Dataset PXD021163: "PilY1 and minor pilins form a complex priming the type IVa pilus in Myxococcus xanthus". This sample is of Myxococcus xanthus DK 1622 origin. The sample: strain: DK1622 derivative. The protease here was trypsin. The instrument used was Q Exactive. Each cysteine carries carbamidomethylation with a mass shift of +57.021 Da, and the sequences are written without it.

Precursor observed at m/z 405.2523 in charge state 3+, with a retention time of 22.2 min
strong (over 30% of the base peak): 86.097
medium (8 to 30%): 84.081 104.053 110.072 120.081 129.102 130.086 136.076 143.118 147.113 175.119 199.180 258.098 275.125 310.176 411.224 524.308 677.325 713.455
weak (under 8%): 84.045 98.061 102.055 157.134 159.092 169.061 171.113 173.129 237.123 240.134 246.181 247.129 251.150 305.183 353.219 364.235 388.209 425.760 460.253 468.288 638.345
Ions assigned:
y1 +K 147.11
y2 +V 246.18
y3++ +V 173.13
y7 713.46
y8++ +H 425.76
b3 +LIH 364.24
b4++ +H 251.15
y1-H2O 129.10
y1-NH3 130.09
a2 199.18
internal GI-CO 143.12
internal GI 171.11
internal HH-CO 247.13
internal HH 275.13
internal IHH 388.21
imm. K-NH3 84.08
imm. L/I 86.10
imm. H 110.07
Plausible peptides:
* LIHHPTGIVVK (0.99)
PTMs: none | Chemical formula: C57H96N16O13 | Calculated mass: 1212.7343 Da | Precursor error: +0.7 ppm | Bond coverage: 5 of 10 | Protein match: Peptide chain release factor 1 (prfA, Q1D2Q9) | Position in protein: 243-253 | Organism: Myxococcus xanthus | Precursor neutral mass: 1212.735 Da | Stretches of unproven order: L1-H3, P5-I8